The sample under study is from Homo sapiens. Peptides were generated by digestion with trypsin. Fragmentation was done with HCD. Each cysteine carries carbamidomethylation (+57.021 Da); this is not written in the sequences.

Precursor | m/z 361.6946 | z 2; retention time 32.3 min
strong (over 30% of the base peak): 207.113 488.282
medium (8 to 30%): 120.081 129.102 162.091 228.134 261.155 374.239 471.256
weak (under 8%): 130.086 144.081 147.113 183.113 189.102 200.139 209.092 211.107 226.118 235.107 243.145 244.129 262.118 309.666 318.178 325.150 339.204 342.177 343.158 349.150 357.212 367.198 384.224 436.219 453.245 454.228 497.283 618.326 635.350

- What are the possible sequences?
  1. SFNLNK (near certain)

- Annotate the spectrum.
  207.113: a2; 488.282: y4; 261.155: y2; 120.081: imm. F; 471.256: y4-NH3; 228.134: int(NL); 129.102: y1-H2O; 374.239: y3; 200.139: int(NL-CO); 635.350: y5; 235.107: b2; 244.129: y2-NH3; 147.113: y1; 262.118: int(FN); 342.177: int(NLN); 130.086: y1-NH3; 243.145: y2-H2O; 349.150: b3; 618.326: y5-NH3; 357.212: y3-NH3; 318.178: y5++; 309.666: y5-NH3++

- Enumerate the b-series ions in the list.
  b2 and b3.